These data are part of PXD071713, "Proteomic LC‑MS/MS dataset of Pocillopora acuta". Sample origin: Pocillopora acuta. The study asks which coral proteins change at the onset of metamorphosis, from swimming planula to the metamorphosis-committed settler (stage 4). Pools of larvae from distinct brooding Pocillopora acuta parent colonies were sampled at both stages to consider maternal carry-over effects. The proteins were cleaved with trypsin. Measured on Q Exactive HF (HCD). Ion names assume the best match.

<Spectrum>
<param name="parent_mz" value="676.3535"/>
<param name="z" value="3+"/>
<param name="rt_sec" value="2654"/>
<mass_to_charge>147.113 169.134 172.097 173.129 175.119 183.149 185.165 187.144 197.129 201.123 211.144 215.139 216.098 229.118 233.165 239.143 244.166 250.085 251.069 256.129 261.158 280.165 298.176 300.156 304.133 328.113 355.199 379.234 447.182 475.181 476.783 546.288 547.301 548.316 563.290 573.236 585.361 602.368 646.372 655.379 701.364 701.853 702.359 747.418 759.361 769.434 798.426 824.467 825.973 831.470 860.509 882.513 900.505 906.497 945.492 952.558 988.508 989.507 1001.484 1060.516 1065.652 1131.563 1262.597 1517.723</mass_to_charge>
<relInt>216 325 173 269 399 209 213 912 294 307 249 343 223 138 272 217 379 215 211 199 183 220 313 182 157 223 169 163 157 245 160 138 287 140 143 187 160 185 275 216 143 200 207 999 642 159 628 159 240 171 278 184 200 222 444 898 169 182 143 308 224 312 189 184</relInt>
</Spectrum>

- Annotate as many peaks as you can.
  y1 +R 175.12, y5 701.36, y6 +P 798.43, y7 +F 945.49, y8 +D 1060.52, y9 +A 1131.56, y10 +M 1262.60, y13 +PSA 1517.72, y13^2 759.36, b2 +IP 211.14, a2 183.15, int PSA 256.13, int PVT-H2O 280.17, int PVT 298.18, int VPSA 355.20, int PSAMAD 573.24

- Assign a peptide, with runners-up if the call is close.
  IPVTVPSAMADFPHELFR - 99%

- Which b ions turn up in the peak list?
  b2.

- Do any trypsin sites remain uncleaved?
  None.

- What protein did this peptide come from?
  Epoxide hydrolase (pdam_00018359, A0A3M6ULA1, Pocillopora damicornis), residues 288 to 305 (shared; other genes: 1).